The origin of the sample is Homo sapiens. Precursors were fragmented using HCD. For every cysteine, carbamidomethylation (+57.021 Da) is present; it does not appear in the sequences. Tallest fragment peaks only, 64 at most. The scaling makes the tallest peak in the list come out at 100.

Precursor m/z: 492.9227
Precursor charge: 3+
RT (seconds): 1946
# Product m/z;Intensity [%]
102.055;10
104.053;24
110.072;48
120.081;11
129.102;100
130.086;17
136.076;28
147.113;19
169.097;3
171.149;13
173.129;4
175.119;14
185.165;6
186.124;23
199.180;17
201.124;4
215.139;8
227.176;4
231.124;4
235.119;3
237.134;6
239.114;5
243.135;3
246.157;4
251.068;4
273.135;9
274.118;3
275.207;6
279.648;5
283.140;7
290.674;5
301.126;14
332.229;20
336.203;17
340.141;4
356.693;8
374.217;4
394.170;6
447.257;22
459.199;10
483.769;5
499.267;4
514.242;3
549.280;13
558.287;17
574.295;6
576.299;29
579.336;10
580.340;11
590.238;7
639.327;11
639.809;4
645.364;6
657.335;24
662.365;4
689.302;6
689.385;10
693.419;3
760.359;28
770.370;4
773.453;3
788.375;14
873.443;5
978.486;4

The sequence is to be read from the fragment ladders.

The precursor at m/z 492.9227 with charge 3+ has a neutral mass of 1475.746 Da.

y ions read from the C-terminal end; the starting point is water plus a proton (19.018):
y1 147.113: +128.095 = K
y2 275.207: +128.094 = K
y3 332.229: +57.022 = G
y4 447.257: +115.028 = D
y5 576.299: +129.042 = E
y6 689.385: +113.086 = L/I
y? 978.486: +289.101 = a gap, left open
Gap from the last y ion to MH+: 498.27 = a gap, left open

b ladder, starting at 1.007 for a proton, read from the N-terminus:
b? 336.203: +335.196 = a gap, left open
b? 499.267: +163.064 = Y
b? 657.335: +158.068 = a mass that would fit A + S, or G + T
b? 788.375: +131.040 = M

What the steps support is [335.196]Y[158.068]MLEDGKK; they leave the rest open. Mass does not tell L from I, so L stands for either.

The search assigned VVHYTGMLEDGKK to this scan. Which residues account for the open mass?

- VVH: calculated 335.196, observed 335.196
- TG: calculated 158.069, observed 158.068
Total: 1475.744 Da calculated, 1475.746 Da from the precursor.

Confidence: 0.99
What each peak is: 102.055 imm(E), 104.053 imm(M), 110.072 imm(H), 129.102 y1-H2O, 130.086 y1-NH3, 136.076 imm(Y), 147.113 y1, 171.149 a2, 186.124 internal-GK, 215.139 internal-LE-CO, 237.134 internal-VH, 243.135 internal-LE, 275.207 y2, 279.648 y5-H2O(2+), 332.229 y3, 336.203 b3, 447.257 y4, 459.199 internal-HYTG, 499.267 b4, 558.287 y5-H2O, 576.299 y5, 639.327 b6-H2O, 639.809 y11(2+), 657.335 b6, 689.385 y6, 770.370 b7-H2O, 788.375 b7, 978.486 y9